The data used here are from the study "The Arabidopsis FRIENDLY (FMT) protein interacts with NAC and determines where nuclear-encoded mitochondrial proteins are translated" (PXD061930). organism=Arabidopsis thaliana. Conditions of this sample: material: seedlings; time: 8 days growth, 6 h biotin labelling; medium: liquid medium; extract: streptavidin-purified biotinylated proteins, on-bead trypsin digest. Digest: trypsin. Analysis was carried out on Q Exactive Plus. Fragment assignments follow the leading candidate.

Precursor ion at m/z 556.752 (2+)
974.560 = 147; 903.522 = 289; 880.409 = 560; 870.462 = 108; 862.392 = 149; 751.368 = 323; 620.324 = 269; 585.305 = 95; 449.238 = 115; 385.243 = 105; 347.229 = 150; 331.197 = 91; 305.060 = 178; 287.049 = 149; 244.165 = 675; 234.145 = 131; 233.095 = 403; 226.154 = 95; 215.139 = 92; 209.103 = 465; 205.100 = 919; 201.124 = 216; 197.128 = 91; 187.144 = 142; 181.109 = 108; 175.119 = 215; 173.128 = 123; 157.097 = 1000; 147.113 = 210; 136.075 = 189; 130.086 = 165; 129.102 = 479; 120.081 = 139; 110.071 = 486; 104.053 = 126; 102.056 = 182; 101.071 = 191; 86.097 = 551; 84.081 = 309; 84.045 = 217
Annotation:
y1 +K	147.11
y2 +S	234.15
y3 +L	347.23
y6 +GSE	620.32
y7 +M	751.37
y8 +E	880.41
b2 +TM	233.10
y1-H2O	129.10
y1-NH3	130.09
y8-H2O	862.39
a2	205.10
imm. E-H2O	84.05
imm. K-NH3	84.08
imm. L/I	86.10
imm. E	102.06
imm. M	104.05
Proposed peptide: TMEMGSELSK
Confidence: firm, 99%
PTMs: none
Monoisotopic mass: 1111.4889 Da
Bonds covered: 6 of 9
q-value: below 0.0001
Order not shown by the fragments: T1-M2, G5-E7